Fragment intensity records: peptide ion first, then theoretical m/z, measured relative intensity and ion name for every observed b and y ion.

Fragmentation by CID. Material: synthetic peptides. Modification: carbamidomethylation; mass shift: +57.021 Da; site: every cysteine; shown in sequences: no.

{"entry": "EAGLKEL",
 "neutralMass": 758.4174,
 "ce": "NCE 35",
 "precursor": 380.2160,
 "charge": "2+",
 "msms": {"630.3821": [3, "y6"],"628.3301": [3, "b6"],"559.3450": [3, "y5"],"502.3235": [25, "y4"],"389.2395": [23, "y3"],"371.1925": [100, "b4"],"315.6947": [8, "y6++"],"314.6687": [18, "b6++"],"280.1761": [2, "y5++"],"261.1445": [8, "y2"],"201.0870": [2, "b2"],"132.1019": [7, "y1"]}}

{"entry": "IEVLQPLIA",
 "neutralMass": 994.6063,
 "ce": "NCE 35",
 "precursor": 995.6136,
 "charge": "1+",
 "msms": {"906.5659": [100, "b8"],"882.5295": [1, "y8"],"793.4818": [15, "b7"],"753.4869": [2, "y7"],"680.3978": [2, "b6"],"654.4185": [2, "y6"],"583.3450": [18, "b5"],"541.3344": [3, "y5"],"455.2864": [3, "b4"],"413.2758": [13, "y4"],"342.2024": [2, "b3"]}}

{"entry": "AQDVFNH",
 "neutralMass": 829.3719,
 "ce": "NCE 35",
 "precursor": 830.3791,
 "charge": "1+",
 "msms": {"759.3420": [2, "y6"],"675.3097": [60, "b6"],"631.2834": [64, "y5"],"561.2667": [35, "b5"],"516.2565": [100, "y4"],"417.1881": [88, "y3"],"414.1983": [34, "b4"],"315.1299": [35, "b3"],"270.1197": [41, "y2"]}}

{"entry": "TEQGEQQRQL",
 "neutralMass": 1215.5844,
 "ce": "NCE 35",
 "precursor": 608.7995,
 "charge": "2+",
 "msms": {"986.5014": [19, "y8"],"957.4385": [23, "b8"],"858.4428": [55, "y7"],"801.4213": [23, "y6"],"673.2787": [12, "b6"],"672.3787": [33, "y5"],"558.2756": [5, "y9++"],"545.2202": [16, "b5"],"544.3202": [27, "y4"],"543.2521": [80, "b9++"],"493.7543": [100, "y8++"],"479.2229": [8, "b8++"],"416.2616": [40, "y3"],"359.1561": [7, "b3"],"260.1605": [8, "y2"],"231.0975": [10, "b2"]}}

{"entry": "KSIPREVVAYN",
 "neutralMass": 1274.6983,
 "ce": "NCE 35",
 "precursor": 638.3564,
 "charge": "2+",
 "msms": {"1147.6106": [23, "y10"],"1143.6521": [10, "b10"],"1060.5786": [6, "y9"],"980.5887": [29, "b9"],"947.4945": [31, "y8"],"909.5516": [25, "b8"],"810.4832": [9, "b7"],"711.4148": [2, "b6"],"694.3406": [1, "y6"],"582.3722": [3, "b5"],"574.3090": [2, "y10++"],"572.3297": [100, "b10++"],"565.2980": [2, "y5"],"530.7929": [2, "y9++"],"490.7980": [15, "b9++"],"466.2296": [3, "y4"],"455.2794": [5, "b8++"],"426.2711": [1, "b4"],"405.7452": [2, "b7++"],"367.1612": [4, "y3"],"329.2183": [4, "b3"],"296.1241": [13, "y2"]}}

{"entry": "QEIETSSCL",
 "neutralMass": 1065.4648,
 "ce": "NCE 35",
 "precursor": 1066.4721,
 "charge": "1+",
 "msms": {"938.4135": [3, "y8"],"935.3775": [100, "b8"],"809.3710": [98, "y7"],"775.3469": [52, "b7"],"696.2869": [90, "y6"],"688.3148": [45, "b6"],"601.2828": [40, "b5"],"567.2443": [90, "y5"],"500.2351": [39, "b4"],"466.1966": [19, "y4"],"379.1646": [18, "y3"],"371.1925": [16, "b3"]}}

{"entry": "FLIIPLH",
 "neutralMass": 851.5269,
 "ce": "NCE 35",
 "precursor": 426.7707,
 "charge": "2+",
 "msms": {"705.4658": [2, "y6"],"592.3817": [100, "y5"],"487.3279": [5, "b4"],"479.2976": [30, "y4"],"374.2438": [16, "b3"],"366.2136": [16, "y3"],"296.6945": [3, "y5++"],"261.1598": [55, "b2"]}}

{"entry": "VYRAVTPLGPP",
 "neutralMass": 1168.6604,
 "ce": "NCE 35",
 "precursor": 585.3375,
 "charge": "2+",
 "msms": {"1070.5994": [1, "y10"],"1054.6044": [12, "b10"],"957.5516": [100, "b9"],"907.5359": [7, "y9"],"900.5302": [51, "b8"],"787.4461": [5, "b7"],"751.4349": [7, "y8"],"690.3933": [80, "b6"],"680.3978": [3, "y7"],"589.3456": [3, "b5"],"535.8033": [10, "y10++"],"527.8058": [78, "b10++"],"490.2773": [37, "b4"],"480.2816": [80, "y5"],"479.2794": [10, "b9++"],"454.2716": [11, "y9++"],"419.2401": [16, "b3"],"394.2267": [2, "b7++"],"383.2289": [9, "y4"],"345.7003": [2, "b6++"],"270.1448": [20, "y3"],"263.1390": [4, "b2"],"213.1234": [52, "y2"]}}

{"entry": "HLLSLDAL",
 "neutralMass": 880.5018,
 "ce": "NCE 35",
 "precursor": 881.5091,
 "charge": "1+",
 "msms": {"750.4145": [100, "b7"],"744.4502": [3, "y7"],"679.3774": [75, "b6"],"631.3661": [16, "y6"],"564.3504": [20, "b5"],"518.2820": [4, "y5"],"451.2664": [10, "b4"],"431.2500": [1, "y4"],"364.2343": [12, "b3"],"318.1660": [2, "y3"],"251.1503": [7, "b2"]}}

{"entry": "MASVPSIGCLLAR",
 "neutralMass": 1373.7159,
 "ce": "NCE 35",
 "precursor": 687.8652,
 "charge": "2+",
 "msms": {"1172.6456": [3, "y11"],"1129.5745": [2, "b11"],"1085.6135": [1, "y10"],"986.5452": [100, "y9"],"889.4924": [2, "y8"],"802.4604": [2, "y7"],"632.3549": [2, "y5"],"586.8264": [2, "y11++"],"543.3104": [3, "y10++"],"493.7762": [16, "y9++"],"389.1853": [6, "b4"],"359.2401": [1, "y3"],"290.1169": [2, "b3"]}}

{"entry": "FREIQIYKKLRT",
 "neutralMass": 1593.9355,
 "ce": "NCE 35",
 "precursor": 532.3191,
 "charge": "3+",
 "msms": {"1078.6044": [5, "b8"],"950.5094": [21, "b7"],"921.5880": [5, "y7"],"808.5040": [18, "y6"],"787.4461": [29, "b6"],"738.4459": [30, "b11++"],"724.4408": [5, "y11++"],"674.3621": [34, "b5"],"660.3953": [6, "b10++"],"646.3903": [26, "y10++"],"645.4406": [38, "y5"],"603.8533": [7, "b9++"],"581.8690": [4, "y9++"],"546.3035": [6, "b4"],"525.3269": [2, "y8++"],"517.3456": [100, "y4"],"475.7584": [16, "b7++"],"461.2976": [9, "y7++"],"433.2194": [7, "b3"],"404.7556": [18, "y6++"],"394.2267": [4, "b6++"],"389.2507": [20, "y3"],"337.6847": [9, "b5++"],"323.2239": [5, "y5++"],"304.1768": [10, "b2"],"276.1666": [6, "y2"],"259.1765": [5, "y4++"],"217.1133": [2, "b3++"]}}

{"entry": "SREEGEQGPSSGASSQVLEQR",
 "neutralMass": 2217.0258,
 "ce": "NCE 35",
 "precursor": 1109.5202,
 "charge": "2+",
 "msms": {"1974.8999": [15, "y19"],"1915.8628": [100, "b19"],"1845.8573": [16, "y18"],"1786.8202": [27, "b18"],"1716.8147": [91, "y17"],"1673.7362": [31, "b17"],"1659.7932": [7, "y16"],"1574.6677": [28, "b16"],"1530.7507": [67, "y15"],"1446.6091": [9, "b15"],"1402.6921": [93, "y14"],"1359.5771": [19, "b14"],"1345.6707": [71, "y13"],"1272.5450": [31, "b13"],"1248.6179": [13, "y12"],"1201.5079": [20, "b12"],"1161.5858": [35, "y11"],"1144.4866": [17, "b11"],"1074.5538": [65, "y10"],"1066.0042": [13, "y20++"],"1057.4545": [32, "b10"],"1022.4644": [7, "b20++"],"1017.5323": [21, "y9"],"987.9536": [3, "y19++"],"970.4225": [7, "b9"],"946.4952": [41, "y8"],"923.4323": [5, "y18++"],"893.9138": [3, "b18++"],"873.3697": [37, "b8"],"859.4632": [25, "y7"],"858.9110": [4, "y17++"],"837.3717": [3, "b17++"],"830.4003": [8, "y16++"],"816.3483": [47, "b7"],"772.4312": [16, "y6"],"723.8082": [3, "b15++"],"701.8497": [4, "y14++"],"688.2897": [88, "b6"],"680.2922": [3, "b14++"],"644.3726": [24, "y5"],"581.2966": [3, "y11++"],"559.2471": [19, "b5"],"545.3042": [19, "y4"],"537.7805": [1, "y10++"],"529.2309": [3, "b10++"],"502.2256": [53, "b4"],"432.2201": [7, "y3"],"373.1830": [8, "b3"]}}

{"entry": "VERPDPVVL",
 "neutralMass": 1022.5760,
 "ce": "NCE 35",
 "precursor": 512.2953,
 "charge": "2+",
 "msms": {"892.4887": [25, "b8"],"793.4203": [73, "b7"],"694.3519": [3, "b6"],"639.3712": [3, "y6"],"597.2991": [7, "b5"],"446.7480": [100, "b8++"],"427.2915": [5, "y4"],"397.2138": [28, "b7++"],"385.2194": [4, "b3"],"231.1703": [23, "y2"],"229.1183": [1, "b2"]}}